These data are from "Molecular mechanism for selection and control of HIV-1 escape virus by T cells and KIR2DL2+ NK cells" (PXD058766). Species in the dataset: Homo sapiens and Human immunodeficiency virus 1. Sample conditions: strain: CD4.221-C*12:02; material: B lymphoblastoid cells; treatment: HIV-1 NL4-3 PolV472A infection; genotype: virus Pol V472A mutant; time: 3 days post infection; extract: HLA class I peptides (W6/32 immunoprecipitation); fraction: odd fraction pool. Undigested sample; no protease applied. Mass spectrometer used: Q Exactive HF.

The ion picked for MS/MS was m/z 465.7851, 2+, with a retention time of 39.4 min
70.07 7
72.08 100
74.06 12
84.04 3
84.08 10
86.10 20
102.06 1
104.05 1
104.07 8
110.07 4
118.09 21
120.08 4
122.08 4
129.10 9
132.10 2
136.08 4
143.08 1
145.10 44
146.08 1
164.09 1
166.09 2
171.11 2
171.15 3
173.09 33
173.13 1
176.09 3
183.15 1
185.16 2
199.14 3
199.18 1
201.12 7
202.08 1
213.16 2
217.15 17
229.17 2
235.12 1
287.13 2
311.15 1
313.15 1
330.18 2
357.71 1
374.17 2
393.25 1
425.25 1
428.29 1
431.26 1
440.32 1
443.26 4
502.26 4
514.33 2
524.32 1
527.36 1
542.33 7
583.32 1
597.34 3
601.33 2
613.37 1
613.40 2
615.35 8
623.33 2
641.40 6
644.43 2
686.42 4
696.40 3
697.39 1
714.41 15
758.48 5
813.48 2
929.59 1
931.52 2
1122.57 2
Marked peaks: 118.09 y1 +V, 217.15 y2 +V, 644.43 y6, 758.48 y7 +N, 173.09 b2 +TA, 287.13 b3 +N, 374.17 b4 +S, 502.26 b5 +K, 615.35 b6 +I, 714.41 b7 +V, 357.71 b7++, 813.48 b8 +V, 199.14 y2-H2O, 597.34 b6-H2O, 696.40 b7-H2O, 697.39 b7-NH3, 74.06 a1, 145.10 a2, 686.42 a7, 185.16 internal IV-CO, 202.08 internal NS, 213.16 internal IV, 330.18 internal NSK, 428.29 internal SKIV, 440.32 internal KIVV, 443.26 internal NSKI, 72.08 immonium V, 84.08 immonium K-NH3, 86.10 immonium L/I
Top hit: TANSKIVVV
Conf.: 0.99
Formula: C41H75N11O13 | Precursor error: +1.1 ppm | Explained intensity: 75% | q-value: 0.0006 | Source protein: L-lactate dehydrogenase B chain (LDHB, P07195) | Stretches of unproven order: T1-A2